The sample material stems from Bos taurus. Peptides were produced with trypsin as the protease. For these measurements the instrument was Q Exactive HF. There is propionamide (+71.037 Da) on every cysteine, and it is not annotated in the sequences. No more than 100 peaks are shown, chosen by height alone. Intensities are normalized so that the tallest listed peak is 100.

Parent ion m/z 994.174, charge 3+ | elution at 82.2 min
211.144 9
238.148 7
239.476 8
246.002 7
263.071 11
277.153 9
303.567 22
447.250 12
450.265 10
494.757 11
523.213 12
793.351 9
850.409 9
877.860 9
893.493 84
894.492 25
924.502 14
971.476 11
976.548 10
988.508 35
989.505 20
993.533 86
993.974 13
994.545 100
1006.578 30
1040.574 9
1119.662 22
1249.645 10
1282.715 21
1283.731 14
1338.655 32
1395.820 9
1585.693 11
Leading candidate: GPLM[+15.9949]VNSNYFAM[+15.9949]DLLYIIPTHIQAAR
Assignment confidence: 60%
Measured neutral mass: 2979.500 Da
Explained peaks:
ion	m/z
y8	893.493
y9	1006.578
y8 M+1	894.492
y10	1119.662
y11	1282.715
y8^2+	447.250
internal M[+15.9949]D	263.071
b14	1585.693
y12	1395.820
internal PL	211.144
internal LY	277.153